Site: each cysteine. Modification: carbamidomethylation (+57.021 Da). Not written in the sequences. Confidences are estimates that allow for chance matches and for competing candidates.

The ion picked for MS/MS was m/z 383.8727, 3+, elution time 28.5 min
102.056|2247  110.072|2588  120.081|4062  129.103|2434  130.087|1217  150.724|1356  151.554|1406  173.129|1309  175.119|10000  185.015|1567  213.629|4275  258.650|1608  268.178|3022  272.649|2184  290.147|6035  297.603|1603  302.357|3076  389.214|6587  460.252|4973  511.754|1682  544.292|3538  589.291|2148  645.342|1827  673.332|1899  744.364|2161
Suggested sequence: KRFEEAVDR
Assignment confidence: 99%
Modifications: none; Calculated monoisotopic mass: 1148.5938 Da; Error: +2.1 ppm; Matched intensity: 65%; Protein: Mitochondrial outer membrane protein OM45 (OM45, P16547); Location: 141-149; Protein's organism: Saccharomyces cerevisiae; Stretches of unproven order: K1-E4
What each peak is: 175.12: y1; 290.15: y2; 389.21: y3; 460.25: y4; 589.29: y5; 268.18: b2-NH3; 544.29: b4-NH3; 272.65: b4-NH3++; 673.33: b5-NH3; 744.36: b6-NH3; 102.06: imm E; 120.08: imm F

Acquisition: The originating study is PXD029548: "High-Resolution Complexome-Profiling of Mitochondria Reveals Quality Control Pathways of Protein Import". Species of origin: Saccharomyces cerevisiae. Conditions of this sample: material: isolated mitochondria; extract: digitonin-solubilised protein complexes, blue native gel slice; fraction: gel slice 113. enzyme=trypsin. These spectra were measured on Orbitrap Exploris 480.